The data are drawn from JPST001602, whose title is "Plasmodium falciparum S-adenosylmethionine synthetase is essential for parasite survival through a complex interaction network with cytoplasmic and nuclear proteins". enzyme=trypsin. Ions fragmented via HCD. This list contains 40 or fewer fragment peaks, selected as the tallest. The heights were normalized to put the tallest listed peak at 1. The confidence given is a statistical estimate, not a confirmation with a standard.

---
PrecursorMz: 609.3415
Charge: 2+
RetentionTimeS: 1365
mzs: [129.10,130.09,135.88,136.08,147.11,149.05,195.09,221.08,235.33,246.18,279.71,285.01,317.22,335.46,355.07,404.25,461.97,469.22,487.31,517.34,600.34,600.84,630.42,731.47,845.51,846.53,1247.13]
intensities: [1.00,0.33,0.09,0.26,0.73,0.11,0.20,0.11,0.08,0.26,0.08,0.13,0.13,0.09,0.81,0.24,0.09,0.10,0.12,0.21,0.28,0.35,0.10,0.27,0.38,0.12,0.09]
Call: EDKNTILSAVK
Match confidence: secure, 99%
Calculated monoisotopic mass: 1216.6663 Da | Mass error: +1.7 ppm | Intensity explained: 65%
Assignments:
y1+ 147.11
y2+ 246.18
y3+ 317.22
y4+ 404.25
y5+ 517.34
y6+ 630.42
y7+ 731.47
y8+ 845.51
y9++ 487.31
y1-H2O+ 129.10
y1-NH3+ 130.09
precursor-H2O++ 600.34
precursor-NH3++ 600.84